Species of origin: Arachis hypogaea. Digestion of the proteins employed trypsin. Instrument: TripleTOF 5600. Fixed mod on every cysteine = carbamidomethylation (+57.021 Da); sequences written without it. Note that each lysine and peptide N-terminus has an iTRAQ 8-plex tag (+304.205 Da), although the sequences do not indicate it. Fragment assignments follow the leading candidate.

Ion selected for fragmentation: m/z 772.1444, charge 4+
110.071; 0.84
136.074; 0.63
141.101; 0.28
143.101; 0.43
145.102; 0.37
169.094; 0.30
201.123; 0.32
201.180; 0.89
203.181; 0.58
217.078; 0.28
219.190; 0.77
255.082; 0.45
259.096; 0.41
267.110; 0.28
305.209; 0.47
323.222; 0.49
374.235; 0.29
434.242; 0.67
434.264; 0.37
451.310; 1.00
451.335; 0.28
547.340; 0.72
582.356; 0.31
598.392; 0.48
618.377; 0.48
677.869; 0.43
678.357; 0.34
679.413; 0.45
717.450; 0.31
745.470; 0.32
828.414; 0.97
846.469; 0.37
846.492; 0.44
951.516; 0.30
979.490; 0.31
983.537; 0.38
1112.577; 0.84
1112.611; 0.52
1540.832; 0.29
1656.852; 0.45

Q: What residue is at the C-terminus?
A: K = lysine.

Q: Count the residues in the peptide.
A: The peptide has 21 residues.

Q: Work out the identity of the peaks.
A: y1+ +K 451.31; y2+ +F 598.39; y3+ +F 745.47; b2+ +EI 547.34; b3+ +A 618.38; b4+ +V 717.45; b5+ +E 846.49; b6+ +H 983.54; b7+ +E 1112.58; b9++ +IE 677.87; b11++ +WD 828.41; immonium H 110.07

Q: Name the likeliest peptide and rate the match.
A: EIAVEHEIEWDPAASETEFFK (prob. 0.99)

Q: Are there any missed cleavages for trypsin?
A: Missed cleavages: none.